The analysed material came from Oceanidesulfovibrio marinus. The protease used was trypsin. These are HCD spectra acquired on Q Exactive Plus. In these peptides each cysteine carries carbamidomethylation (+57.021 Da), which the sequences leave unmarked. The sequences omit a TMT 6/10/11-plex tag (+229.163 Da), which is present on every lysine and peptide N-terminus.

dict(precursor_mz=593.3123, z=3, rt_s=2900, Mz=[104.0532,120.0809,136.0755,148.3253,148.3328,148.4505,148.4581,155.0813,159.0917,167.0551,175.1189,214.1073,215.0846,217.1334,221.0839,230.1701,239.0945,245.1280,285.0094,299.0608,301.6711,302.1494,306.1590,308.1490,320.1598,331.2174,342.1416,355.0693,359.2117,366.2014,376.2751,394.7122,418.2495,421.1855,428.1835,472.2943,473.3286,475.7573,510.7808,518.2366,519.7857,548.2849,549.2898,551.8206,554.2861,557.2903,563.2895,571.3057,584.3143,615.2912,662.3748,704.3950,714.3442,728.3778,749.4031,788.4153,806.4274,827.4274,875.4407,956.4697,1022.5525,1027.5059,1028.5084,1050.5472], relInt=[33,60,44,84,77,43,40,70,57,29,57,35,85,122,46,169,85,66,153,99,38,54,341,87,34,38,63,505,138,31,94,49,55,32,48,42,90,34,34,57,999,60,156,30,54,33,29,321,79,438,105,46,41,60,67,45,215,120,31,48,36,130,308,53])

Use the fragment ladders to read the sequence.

Precursor m/z = 593.3123, charge = 3+, neutral mass = 1776.915 Da.

y series read C-terminus first; origin at water plus a proton (19.018):
y1 175.1189: +156.1011 = R
y2 306.1590: +131.0401 = M
y3 421.1855: +115.0265 = D
y4 518.2366: +97.0511 = P
y5 615.2912: +97.0546 = P
y6 728.3778: +113.0866 = L/I
y7 875.4407: +147.0629 = F
End of the y ladder to MH+: 902.48 = a stretch of undetermined residues

The b ladder begins at 1.007 (a proton) and is read from the N-terminus:
b2 418.2495: +417.2422 = a gap, perhaps G + M, or S + T, after taking off the terminal +229.16
b3 549.2898: +131.0403 = M
b4 662.3748: +113.0850 = L/I
b5 749.4031: +87.0283 = S
b6 806.4274: +57.0243 = G
b8 1050.5472: +244.1198 = a gap, perhaps F + P, or L/I + M

Joining the ladders at b 806.4274 and y 875.4407: 97.06 = P

The steps fix [417.2422]MLSGPFLPPDMR, where a mass stands for residues that they leave open. L is written for L/I.

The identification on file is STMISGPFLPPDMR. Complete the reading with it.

The gap of 417.2422 is (+229.16)-ST, calculated 417.243.
Calculated mass 1776.911 Da; observed 1776.915 Da.

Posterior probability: 99%
Assigned peaks: 615.2912 [y5], 306.1590 [y2], 806.4274 [b6], 230.1701 [intact tag], 549.2898 [b3], 662.3748 [b4], 308.1490 [y5^2], 749.4031 [b5], 120.0809 [immonium F], 728.3778 [y6], 175.1189 [y1], 518.2366 [y4], 418.2495 [b2], 302.1494 [int GPF], 1050.5472 [b8], 788.4153 [b6-H2O], 1022.5525 [a8], 104.0532 [immonium M], 421.1855 [y3], 875.4407 [y7]